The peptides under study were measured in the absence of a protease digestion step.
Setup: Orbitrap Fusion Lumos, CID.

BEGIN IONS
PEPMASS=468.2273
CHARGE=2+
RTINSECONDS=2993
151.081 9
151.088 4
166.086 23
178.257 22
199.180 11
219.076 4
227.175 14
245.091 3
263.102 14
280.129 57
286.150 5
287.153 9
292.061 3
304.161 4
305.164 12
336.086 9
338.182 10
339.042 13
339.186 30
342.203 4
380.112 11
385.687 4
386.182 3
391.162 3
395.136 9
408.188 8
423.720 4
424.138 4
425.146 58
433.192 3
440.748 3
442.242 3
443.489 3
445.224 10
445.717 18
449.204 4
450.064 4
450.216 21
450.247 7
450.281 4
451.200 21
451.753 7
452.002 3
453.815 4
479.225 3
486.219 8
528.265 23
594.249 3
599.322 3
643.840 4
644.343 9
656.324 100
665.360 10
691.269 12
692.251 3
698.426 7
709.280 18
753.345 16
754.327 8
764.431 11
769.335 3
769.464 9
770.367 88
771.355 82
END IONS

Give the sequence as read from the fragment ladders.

Neutral mass 934.440 Da (precursor m/z 468.2273, 2+).

With water plus a proton (19.018) as the starting point, the y ladder from the C-terminus reads:
y1 166.086: +147.068 = F
y2 280.129: +114.043 = N
y3 408.188: +128.059 = Q
y4 479.225: +71.037 = A
y5 594.249: +115.024 = D
y6 709.280: +115.031 = D
Subtracting the last y ion from MH+: 226.17 = tentatively L/I + L/I

b series read N-terminus first; origin at a proton (1.007):
b2 227.175: +226.168 = tentatively L/I + L/I
b3 342.203: +115.028 = D
b 528.265: +186.062 = a gap that could be W, or A + D, or E + G
b 656.324: +128.059 = Q
b 770.367: +114.043 = N
Spacing between the final b ion and MH+ minus water: 147.07 = F

These steps get as far as [gap 226.168]DDAQNF, leaving the gaps open.

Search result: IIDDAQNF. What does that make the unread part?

226.168: II, 226.168 by calculation
The whole peptide comes to 934.440 Da, against 934.440 measured.

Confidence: 0.99
Annotated peaks:
| m/z | ion |
|---|---|
| 166.086 | y1 |
| 199.180 | a2 |
| 227.175 | b2 |
| 263.102 | y2-NH3 |
| 280.129 | y2 |
| 342.203 | b3 |
| 391.162 | y3-NH3 |
| 408.188 | y3 |
| 479.225 | y4 |
| 528.265 | b5 |
| 594.249 | y5 |
| 656.324 | b6 |
| 691.269 | y6-H2O |
| 692.251 | y6-NH3 |
| 709.280 | y6 |
| 753.345 | b7-NH3 |
| 770.367 | b7 |